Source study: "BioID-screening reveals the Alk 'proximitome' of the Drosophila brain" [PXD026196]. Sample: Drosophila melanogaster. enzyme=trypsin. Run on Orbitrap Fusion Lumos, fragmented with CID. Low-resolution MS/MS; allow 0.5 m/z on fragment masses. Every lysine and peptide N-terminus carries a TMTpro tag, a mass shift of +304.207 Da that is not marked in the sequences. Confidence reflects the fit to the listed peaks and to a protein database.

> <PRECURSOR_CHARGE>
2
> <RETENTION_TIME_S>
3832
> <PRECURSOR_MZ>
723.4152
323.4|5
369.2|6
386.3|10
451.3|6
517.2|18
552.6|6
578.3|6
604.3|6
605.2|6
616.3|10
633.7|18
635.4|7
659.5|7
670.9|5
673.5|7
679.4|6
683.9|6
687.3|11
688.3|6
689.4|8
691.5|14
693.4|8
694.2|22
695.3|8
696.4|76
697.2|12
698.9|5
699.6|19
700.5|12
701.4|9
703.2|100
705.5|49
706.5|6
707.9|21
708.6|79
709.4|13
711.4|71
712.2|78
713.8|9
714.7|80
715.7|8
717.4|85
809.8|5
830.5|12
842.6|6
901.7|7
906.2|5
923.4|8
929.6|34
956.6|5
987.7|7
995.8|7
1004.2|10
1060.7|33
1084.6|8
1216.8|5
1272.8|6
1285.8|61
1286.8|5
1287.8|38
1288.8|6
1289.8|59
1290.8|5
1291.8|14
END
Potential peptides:
* GQNLLVMPNR: 99%
Modifications: only the fixed ones | Chemical formula: C56[13C]7H109N17[15N]2O17S | Monoisotopic mass: 1444.8145 Da | Cleavages seen: 7 of 9 | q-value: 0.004 | Protein match: Elongation factor 1 alpha-like factor (eRF3, P91944) | Species: Drosophila melanogaster | Neutral mass: 1444.816 Da | Stretches of unproven order: P8-R10
Peak assignments: {"y3": 386.3, "y4": 517.2, "y5": 616.3, "y7": 842.6, "y8": 956.6, "y9": 1084.6, "b3": 604.3, "b4": 717.4, "b5": 830.5, "b6": 929.6, "b7": 1060.7, "y3-NH3": 369.2, "a4": 689.4, "a6": 901.7, "precursor-H2O 2+": 714.7}